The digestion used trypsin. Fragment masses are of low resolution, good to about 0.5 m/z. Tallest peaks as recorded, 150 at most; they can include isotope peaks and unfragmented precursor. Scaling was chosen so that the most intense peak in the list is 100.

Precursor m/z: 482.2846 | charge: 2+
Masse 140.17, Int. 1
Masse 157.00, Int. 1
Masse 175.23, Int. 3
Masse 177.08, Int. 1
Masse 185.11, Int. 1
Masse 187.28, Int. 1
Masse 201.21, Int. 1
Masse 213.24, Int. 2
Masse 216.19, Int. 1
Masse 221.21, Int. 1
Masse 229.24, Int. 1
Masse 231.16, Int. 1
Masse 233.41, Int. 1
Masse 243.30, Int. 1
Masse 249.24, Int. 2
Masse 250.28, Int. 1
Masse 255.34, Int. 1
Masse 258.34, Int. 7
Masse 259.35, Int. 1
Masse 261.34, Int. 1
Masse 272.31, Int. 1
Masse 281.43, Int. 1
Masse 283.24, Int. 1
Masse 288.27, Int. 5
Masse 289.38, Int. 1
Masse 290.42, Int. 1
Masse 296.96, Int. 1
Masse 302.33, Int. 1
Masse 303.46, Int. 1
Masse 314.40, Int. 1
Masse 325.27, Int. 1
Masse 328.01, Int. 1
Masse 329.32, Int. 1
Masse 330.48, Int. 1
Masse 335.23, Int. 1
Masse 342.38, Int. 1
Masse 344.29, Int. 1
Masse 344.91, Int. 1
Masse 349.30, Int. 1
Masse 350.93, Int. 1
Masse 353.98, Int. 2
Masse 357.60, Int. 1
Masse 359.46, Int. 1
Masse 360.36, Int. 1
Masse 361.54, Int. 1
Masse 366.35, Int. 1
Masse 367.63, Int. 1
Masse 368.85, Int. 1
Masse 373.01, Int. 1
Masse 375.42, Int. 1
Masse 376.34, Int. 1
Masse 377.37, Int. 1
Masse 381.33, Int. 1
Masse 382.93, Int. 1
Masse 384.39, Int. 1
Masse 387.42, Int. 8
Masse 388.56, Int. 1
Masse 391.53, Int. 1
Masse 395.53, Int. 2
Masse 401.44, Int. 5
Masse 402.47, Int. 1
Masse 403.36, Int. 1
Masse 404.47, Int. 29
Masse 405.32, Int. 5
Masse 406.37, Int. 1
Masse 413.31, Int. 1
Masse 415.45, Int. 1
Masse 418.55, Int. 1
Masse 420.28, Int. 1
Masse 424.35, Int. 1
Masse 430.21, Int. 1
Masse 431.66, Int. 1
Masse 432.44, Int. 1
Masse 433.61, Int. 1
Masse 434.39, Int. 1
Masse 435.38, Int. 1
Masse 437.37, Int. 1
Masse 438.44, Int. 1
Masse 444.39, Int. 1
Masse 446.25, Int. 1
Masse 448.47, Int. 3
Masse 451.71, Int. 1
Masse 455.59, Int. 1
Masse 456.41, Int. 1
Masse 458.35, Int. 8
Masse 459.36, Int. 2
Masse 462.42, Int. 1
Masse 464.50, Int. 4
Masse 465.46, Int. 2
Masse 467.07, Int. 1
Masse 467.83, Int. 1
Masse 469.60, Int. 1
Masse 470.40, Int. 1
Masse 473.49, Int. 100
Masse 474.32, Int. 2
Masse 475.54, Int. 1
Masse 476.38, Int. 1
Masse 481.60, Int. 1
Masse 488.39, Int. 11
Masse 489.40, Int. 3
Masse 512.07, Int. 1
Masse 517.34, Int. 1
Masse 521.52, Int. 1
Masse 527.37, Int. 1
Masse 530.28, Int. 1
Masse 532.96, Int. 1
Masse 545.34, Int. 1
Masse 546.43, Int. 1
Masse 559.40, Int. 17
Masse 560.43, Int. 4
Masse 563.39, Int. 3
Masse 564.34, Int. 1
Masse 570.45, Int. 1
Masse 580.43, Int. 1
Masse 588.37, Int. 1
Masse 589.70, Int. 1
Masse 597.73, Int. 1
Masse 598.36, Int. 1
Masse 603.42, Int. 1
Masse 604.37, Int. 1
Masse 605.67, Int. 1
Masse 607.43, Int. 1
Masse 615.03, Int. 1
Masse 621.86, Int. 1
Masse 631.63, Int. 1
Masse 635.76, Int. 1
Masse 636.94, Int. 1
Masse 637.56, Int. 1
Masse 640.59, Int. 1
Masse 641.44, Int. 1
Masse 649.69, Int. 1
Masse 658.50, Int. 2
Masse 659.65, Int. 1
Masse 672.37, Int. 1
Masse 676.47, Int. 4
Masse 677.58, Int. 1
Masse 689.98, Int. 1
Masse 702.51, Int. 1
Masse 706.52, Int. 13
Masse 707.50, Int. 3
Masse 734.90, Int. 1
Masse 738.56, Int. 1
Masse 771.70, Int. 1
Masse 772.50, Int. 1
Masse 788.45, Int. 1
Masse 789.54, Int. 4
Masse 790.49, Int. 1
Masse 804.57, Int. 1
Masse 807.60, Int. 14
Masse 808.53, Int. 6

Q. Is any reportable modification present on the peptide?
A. Nope.

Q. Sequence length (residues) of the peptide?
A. A total of 9 residues.

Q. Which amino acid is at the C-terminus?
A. It is arginine (R).

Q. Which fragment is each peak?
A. 175.23 -> y1, 258.34 -> b3, 288.27 -> y2, 387.42 -> b4-H2O, 388.56 -> b4-H2O M+1, 401.44 -> y3, 402.47 -> y3 M+1, 404.47 -> y7 2+, 405.32 -> b4, 406.37 -> b4 M+1, 458.35 -> b5-H2O, 473.49 -> precursor-H2O 2+, 488.39 -> y4, 489.40 -> y4 M+1, 559.40 -> y5, 560.43 -> y5 M+1, 563.39 -> b6, 564.34 -> b6 M+1, 676.47 -> b7, 677.58 -> b7 M+1, 706.52 -> y6, 707.50 -> y6 M+1, 807.60 -> y7, 808.53 -> y7 M+1

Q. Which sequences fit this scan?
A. GVTFASILR
Confidence: 0.99
Other possibilities: nothing close

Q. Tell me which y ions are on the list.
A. y1, y2, y3, y4, y5, y6 and y7.

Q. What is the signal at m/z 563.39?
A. m/z 563.39 is due to b6, that is, the first 6 residues (GVTFAS), charge 1+.

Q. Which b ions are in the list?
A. b3, b4, b6 and b7.

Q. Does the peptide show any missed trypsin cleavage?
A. No.